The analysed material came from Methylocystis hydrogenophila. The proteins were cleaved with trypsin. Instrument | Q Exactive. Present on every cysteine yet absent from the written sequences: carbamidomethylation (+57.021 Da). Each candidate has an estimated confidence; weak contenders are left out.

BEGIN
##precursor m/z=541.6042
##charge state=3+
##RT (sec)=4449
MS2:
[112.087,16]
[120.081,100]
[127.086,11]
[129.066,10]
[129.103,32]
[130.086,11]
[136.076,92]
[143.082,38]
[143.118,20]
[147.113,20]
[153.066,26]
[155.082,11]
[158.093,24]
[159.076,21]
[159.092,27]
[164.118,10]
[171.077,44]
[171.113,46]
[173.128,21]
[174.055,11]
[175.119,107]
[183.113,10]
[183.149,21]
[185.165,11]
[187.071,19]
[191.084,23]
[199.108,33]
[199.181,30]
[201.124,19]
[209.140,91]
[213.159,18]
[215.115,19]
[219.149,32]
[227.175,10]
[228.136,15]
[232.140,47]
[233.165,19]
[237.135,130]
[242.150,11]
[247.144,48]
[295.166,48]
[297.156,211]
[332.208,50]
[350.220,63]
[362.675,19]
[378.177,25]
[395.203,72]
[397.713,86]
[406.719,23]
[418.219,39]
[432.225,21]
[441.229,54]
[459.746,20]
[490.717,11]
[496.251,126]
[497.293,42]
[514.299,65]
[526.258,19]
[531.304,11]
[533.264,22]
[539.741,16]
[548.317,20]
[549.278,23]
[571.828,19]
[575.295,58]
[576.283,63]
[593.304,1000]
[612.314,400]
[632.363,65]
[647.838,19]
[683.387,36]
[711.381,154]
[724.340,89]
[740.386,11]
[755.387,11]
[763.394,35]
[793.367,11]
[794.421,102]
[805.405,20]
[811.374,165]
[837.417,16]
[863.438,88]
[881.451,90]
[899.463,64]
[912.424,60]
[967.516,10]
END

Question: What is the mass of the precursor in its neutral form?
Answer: 1621.791 Da, from (m/z − 1.00728) × 3.

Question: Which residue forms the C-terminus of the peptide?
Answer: R, that is, arginine.

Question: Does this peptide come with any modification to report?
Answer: No, there is none to report.

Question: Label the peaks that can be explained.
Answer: 175.119 is y1; 232.140 is y2; 395.203 is y3; 496.251 is y4; 593.304 is y5; 297.156 is y5²⁺; 724.340 is y6; 362.675 is y6²⁺; 811.374 is y7; 912.424 is y8; 237.135 is b2; 350.220 is b3; 612.314 is b5; 711.381 is b6; 406.719 is b7²⁺; 899.463 is b8; 158.093 is y1-NH3; 215.115 is y2-NH3; 378.177 is y3-NH3; 575.295 is y5-H2O; 576.283 is y5-NH3; 793.367 is y7-H2O; 332.208 is b3-H2O; 794.421 is b7-H2O; 397.713 is b7-H2O²⁺; 881.451 is b8-H2O; 441.229 is b8-H2O²⁺; 209.140 is a2; 683.387 is a6; 171.113 is int PT-CO; 173.128 is int VT-CO; 183.113 is int VT-H2O; 185.165 is int VL-CO; 199.108 is int PT; 201.124 is int VT; 213.159 is int VL; 112.087 is imm. R-NH3; 120.081 is imm. F; 136.076 is imm. Y

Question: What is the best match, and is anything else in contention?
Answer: HVLFDVTSMPTYGR 99%